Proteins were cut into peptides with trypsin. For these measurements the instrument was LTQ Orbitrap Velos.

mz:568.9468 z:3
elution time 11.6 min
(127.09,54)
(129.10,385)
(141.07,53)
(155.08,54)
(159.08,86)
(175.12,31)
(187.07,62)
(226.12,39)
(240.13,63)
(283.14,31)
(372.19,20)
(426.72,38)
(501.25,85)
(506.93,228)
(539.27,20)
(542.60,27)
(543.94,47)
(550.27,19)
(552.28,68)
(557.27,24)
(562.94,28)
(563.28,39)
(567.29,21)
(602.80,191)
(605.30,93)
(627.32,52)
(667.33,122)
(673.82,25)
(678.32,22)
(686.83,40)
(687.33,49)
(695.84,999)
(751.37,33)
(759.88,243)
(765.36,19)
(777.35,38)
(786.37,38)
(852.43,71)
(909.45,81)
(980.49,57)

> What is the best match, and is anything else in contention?
GEKGETGLRGDTGNTGR (confidence 0.99)

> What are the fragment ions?
y14(2+) at 695.84 | y15(2+) at 759.88 | y15(3+) at 506.93 | y12(2+) at 602.80 | y13(2+) at 667.33 | y6 at 605.30 | a2 at 159.08 | y11(2+) at 552.28 | b2 at 187.07 | y14-17(2+) at 687.33 | precursor-17(3+) at 563.28 | y8 at 777.35 | y15-17(2+) at 751.37 | y1 at 175.12 | precursor-18(3+) at 562.94 | b4 at 372.19